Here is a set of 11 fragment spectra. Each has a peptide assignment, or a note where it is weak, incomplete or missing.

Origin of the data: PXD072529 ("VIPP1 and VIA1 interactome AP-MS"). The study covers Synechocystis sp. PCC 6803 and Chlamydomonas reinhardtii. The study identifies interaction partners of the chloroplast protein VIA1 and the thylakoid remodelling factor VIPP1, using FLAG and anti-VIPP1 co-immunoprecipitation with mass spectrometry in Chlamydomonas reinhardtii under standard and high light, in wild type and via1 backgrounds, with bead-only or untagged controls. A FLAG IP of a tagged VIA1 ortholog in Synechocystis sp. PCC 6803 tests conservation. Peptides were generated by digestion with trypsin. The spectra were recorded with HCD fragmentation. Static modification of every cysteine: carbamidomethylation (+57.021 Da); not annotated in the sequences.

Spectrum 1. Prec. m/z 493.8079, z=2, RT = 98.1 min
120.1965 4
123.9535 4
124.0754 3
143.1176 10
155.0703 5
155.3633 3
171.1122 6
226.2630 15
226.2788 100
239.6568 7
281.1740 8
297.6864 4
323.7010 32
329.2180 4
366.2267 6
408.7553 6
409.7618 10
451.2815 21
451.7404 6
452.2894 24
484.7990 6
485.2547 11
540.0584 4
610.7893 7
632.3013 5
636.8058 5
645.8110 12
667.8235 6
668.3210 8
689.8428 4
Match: no peptide assigned

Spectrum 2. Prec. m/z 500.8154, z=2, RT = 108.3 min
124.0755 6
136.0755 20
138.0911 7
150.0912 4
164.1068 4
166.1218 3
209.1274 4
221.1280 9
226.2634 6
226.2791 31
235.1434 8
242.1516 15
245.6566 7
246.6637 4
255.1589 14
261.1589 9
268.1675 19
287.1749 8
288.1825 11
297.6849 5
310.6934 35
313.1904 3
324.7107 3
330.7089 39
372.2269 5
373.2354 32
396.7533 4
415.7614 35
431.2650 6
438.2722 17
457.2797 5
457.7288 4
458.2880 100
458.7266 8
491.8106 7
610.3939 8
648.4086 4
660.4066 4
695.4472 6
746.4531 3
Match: unknown

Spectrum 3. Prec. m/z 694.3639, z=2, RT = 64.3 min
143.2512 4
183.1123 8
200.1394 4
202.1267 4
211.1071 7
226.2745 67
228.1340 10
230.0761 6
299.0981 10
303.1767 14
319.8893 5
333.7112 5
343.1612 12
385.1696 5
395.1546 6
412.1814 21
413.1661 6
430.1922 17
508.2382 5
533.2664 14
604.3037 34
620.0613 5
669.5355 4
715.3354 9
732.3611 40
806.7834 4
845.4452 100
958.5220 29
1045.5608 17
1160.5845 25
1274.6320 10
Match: unidentified

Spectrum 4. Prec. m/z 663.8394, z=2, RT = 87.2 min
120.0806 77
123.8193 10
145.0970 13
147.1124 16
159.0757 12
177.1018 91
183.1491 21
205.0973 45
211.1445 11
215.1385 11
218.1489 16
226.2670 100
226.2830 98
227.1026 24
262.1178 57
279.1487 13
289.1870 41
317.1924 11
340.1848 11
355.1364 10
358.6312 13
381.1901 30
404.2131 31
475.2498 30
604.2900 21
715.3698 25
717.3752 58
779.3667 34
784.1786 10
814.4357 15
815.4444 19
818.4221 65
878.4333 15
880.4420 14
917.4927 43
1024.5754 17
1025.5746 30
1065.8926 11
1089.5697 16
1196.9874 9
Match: unassigned

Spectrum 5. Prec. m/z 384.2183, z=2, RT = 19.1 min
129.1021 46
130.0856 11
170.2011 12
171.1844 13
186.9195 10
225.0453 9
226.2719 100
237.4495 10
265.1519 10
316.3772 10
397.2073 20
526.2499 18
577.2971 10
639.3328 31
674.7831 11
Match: KGAAQHR, 0.60; none of these, 0.40
Labelled peaks: 639.3328 (y6)

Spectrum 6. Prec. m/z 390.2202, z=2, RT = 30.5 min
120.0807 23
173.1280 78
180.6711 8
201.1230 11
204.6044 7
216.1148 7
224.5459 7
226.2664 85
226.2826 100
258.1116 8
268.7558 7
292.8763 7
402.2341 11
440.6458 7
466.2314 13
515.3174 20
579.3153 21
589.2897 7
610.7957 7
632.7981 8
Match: none found

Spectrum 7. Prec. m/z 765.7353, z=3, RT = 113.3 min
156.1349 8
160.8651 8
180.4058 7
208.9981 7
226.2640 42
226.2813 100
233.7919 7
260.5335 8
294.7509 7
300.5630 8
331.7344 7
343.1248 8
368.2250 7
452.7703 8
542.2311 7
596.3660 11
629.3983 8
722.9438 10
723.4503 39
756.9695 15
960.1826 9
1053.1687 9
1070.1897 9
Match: no peptide assigned

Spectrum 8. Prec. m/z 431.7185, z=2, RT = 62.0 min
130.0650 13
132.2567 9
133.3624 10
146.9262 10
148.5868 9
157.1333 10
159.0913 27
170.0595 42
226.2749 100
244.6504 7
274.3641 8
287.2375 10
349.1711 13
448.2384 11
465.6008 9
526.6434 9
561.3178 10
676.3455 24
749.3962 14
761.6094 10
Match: WDLVSDK, 0.95
Monoisotopic mass: 861.4232 Da
Intensity explained: 24%
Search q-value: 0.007
Residues the ladder does not order: S5-K7
Labelled peaks: 349.1711 (y3), 448.2384 (y4), 561.3178 (y5), 676.3455 (y6), 159.0913 (imm. W)

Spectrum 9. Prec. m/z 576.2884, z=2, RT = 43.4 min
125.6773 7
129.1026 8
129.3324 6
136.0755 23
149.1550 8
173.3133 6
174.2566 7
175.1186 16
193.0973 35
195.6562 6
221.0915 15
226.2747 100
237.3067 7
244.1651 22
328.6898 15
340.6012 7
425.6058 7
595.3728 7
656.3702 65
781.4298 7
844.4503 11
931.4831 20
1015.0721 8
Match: GYSSTPGIVDR, 0.90
Monoisotopic mass: 1150.5619 Da
Intensity explained: 49%
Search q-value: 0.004
Residues the ladder does not order: G1-Y2, S4-T5, P6-D10
Labelled peaks: 175.1186 (y1), 656.3702 (y6), 328.6898 (y6++), 844.4503 (y8), 931.4831 (y9), 221.0915 (b2), 193.0973 (a2), 136.0755 (imm. Y)

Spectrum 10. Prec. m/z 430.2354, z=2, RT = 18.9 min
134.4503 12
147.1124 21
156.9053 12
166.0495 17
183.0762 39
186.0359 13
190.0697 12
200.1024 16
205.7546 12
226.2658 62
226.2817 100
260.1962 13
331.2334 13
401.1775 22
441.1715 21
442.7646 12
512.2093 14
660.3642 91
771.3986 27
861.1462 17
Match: AQGSNAAIK, 0.85; none of these, 0.15
Monoisotopic mass: 858.4559 Da
Intensity explained: 47%
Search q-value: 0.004
Residues the ladder does not order: A1-Q2, G3-A6
Labelled peaks: 147.1124 (y1), 260.1962 (y2), 331.2334 (y3), 660.3642 (y7), 200.1024 (b2), 771.3986 (y8-NH3), 183.0762 (b2-NH3), 441.1715 (b5-NH3), 512.2093 (b6-NH3)

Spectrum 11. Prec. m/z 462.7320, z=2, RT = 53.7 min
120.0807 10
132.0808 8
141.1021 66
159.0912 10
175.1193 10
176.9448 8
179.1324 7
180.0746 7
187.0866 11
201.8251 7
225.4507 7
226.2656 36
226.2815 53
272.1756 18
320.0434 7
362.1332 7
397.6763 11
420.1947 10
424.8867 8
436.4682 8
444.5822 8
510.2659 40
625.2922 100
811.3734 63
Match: IWDTYAR, 0.85; none of these, 0.15
Monoisotopic mass: 923.4501 Da
Intensity explained: 49%
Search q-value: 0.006
Residues the ladder does not order: T4-A6
Labelled peaks: 175.1193 (y1), 510.2659 (y4), 625.2922 (y5), 811.3734 (y6), 397.6763 (y6-NH3++), 272.1756 (a2), 159.0912 (imm. W)